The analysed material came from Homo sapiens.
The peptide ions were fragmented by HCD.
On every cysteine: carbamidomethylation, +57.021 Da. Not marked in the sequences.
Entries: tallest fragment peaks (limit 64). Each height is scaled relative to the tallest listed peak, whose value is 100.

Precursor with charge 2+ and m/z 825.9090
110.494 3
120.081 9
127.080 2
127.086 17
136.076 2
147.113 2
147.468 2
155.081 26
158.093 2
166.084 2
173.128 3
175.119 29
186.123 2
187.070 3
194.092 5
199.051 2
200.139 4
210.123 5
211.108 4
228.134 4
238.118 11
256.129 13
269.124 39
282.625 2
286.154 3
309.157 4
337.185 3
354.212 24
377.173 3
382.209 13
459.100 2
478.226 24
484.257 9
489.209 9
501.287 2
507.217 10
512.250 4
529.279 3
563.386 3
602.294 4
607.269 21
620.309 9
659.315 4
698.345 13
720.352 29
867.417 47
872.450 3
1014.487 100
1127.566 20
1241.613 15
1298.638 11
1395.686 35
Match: GPTPGNIFFLETSDR [99%]
Mods: none | Explained intensity: 81% | From protein: Lactosylceramide 4-alpha-galactosyltransferase (A4GALT, Q9NPC4) | Measured neutral mass: 1649.803 Da | Order not shown by the fragments: G1-P2, S13-D14
Labelled peaks:
120.081	Imm-F
127.086	a2
155.081	b2
158.093	y1-NH3
175.119	y1
228.134	a3
238.118	b3-H2O
256.129	b3
269.124	internal-PGN
377.173	y3
382.209	internal-PGNI
478.226	y4
507.217	b6-NH3
529.279	internal-PGNIF
607.269	y5
620.309	b7-NH3
698.345	y12++
720.352	y6
867.417	y7
1014.487	y8
1127.566	y9
1241.613	y10
1298.638	y11
1395.686	y12